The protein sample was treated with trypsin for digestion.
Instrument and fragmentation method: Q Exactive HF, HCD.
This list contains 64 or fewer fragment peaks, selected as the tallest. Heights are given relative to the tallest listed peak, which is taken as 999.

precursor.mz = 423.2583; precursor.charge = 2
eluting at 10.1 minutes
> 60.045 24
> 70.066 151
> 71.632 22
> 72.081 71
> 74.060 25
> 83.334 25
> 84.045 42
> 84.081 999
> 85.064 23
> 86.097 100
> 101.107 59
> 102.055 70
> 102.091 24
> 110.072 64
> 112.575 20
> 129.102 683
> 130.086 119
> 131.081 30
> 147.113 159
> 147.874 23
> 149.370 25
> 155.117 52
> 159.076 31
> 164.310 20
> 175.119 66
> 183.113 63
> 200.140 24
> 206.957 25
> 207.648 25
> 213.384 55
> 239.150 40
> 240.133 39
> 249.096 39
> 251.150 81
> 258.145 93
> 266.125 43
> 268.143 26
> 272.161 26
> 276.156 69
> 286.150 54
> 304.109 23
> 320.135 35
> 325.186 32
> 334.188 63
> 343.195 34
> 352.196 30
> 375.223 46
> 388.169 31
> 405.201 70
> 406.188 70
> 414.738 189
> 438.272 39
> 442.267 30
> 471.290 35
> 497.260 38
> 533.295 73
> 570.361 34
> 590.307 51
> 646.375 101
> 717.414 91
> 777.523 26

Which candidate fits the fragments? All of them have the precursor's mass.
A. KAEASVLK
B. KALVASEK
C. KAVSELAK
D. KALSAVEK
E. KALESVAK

The answer is D.

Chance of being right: 99%
Peak assignments: 84.081 is immonium K-NH3 | 129.102 is y1-H2O | 414.738 is p-NH3 2+ | 147.113 is y1 | 130.086 is y1-NH3 | 646.375 is y6 | 86.097 is immonium L/I | 258.145 is y2-H2O | 717.414 is y7 | 533.295 is y5 | 72.081 is immonium V | 102.055 is immonium E | 276.156 is y2 | 183.113 is b2-NH3 | 101.107 is a1 | 375.223 is y3 | 84.045 is immonium E-H2O | 471.290 is b5 | 570.361 is b6 | 343.195 is int ALSA | 272.161 is int ALS | 200.140 is b2 | 60.045 is immonium S